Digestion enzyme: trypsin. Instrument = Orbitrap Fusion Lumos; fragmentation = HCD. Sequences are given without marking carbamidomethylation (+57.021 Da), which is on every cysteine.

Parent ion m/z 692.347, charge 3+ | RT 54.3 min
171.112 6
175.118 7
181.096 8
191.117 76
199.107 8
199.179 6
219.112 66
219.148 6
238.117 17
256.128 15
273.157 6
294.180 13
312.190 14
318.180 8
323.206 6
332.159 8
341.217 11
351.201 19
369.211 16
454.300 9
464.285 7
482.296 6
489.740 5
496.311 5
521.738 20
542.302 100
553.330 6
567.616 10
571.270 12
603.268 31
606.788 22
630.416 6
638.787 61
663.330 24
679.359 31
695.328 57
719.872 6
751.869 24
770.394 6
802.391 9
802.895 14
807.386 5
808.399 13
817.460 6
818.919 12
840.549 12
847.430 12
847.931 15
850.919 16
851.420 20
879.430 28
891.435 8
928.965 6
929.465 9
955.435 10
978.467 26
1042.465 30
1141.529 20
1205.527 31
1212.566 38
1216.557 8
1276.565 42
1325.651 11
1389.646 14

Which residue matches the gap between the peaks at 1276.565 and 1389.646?
The spacing comes out at 113.081. That corresponds to leucine or isoleucine (L/I), residue mass 113.084.

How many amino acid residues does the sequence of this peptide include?
Peptide length = 20 residues.

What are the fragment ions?
y(1)+ +R at 175.118 | y(6)+ at 542.302 | y(7)+ +H at 679.359 | y(8)+ +E at 808.399 | y(9)+ +M(ox) at 955.435 | y(10)+ +S at 1042.465 | y(10)++ at 521.738 | y(11)+ +Y at 1205.527 | y(11)++ at 603.268 | y(12)+ +A at 1276.565 | y(12)++ at 638.787 | y(13)+ +I at 1389.646 | y(13)++ at 695.328 | y(14)++ +L at 751.869 | y(15)++ +T at 802.391 | y(16)++ +P at 850.919 | y(17)++ +G at 879.430 | y(18)++ +V at 928.965 | b(2)+ +AF at 219.112 | b(3)+ +V at 318.180 | y(9)-CH4SO+ at 891.435 | y(10)-CH4SO+ at 978.467 | y(10)-CH4SO++ at 489.740 | y(11)-CH4SO+ at 1141.529 | y(11)-CH4SO++ at 571.270 | y(12)-CH4SO+ at 1212.566 | y(12)-CH4SO++ at 606.788 | y(13)-CH4SO+ at 1325.651 | y(13)-CH4SO++ at 663.330 | y(14)-CH4SO++ at 719.872 | y(15)-CH4SO++ at 770.394 | y(16)-CH4SO++ at 818.919 | y(17)-CH4SO++ at 847.430 | a(2)+ at 191.117 | internal PT-CO at 171.112 | internal PT-H2O at 181.096 | internal PT at 199.107 | internal GPT-H2O at 238.117 | internal GPT at 256.128 | internal PTL-H2O at 294.180 | internal PTL at 312.190 | internal GPTL at 369.211 | internal PTLIA at 496.311 | y(15)++ isotope at 802.895 | y(17)-CH4SO++ isotope at 847.931 | y(16)++ isotope at 851.420 | y(18)++ isotope at 929.465

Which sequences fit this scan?
1. AFVGPTLIAYSM(ox)EHPGAAAR	very high, 99%

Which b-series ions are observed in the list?
b2 and b3.

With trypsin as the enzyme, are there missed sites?
Missed sites: 0.